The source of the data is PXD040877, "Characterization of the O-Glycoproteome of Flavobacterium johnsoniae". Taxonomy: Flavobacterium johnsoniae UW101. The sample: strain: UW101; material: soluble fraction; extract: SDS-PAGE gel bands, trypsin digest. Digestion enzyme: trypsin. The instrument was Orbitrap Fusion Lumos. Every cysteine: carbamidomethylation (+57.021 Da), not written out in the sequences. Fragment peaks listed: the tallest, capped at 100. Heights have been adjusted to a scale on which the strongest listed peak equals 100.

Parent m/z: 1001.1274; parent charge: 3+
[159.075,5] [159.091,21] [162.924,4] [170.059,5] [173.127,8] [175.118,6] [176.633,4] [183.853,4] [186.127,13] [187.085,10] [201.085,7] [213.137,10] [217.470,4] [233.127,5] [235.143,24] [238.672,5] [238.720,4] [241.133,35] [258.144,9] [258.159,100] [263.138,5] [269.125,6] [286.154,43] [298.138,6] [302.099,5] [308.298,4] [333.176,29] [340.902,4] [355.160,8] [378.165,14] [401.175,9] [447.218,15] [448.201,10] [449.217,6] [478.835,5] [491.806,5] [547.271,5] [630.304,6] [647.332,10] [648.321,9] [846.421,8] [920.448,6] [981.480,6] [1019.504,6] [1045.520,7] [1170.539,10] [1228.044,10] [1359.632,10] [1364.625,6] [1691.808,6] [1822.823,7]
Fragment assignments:
333.176,y3
448.201,y4
547.271,y5
648.321,y6
981.480,y9
1691.808,y15
846.421,y15++
286.154,b2
449.217,b3
1228.044,b21++
258.144,y2-H2O
630.304,y6-H2O
258.159,a2
201.085,int AE
235.143,int VY-CO
263.138,int VY
302.099,int N[Deamidated]GE
378.165,int YVD
159.091,Imm-W
Potential peptides: {"WVYVDANDAEFPIDRNDFSVTVN[Deamidated]GEK": "fairly confident, 85%", "another sequence or form": "doubtful, 15%"}
Modifications: deamidation on N23; Formula: C134H193N33O46; Precursor error: -5.8 ppm; Bonds covered: 8 of 25; Protein: D-alanine--D-alanine ligase (ddl, A5FGN3); Taxon: Flavobacterium johnsoniae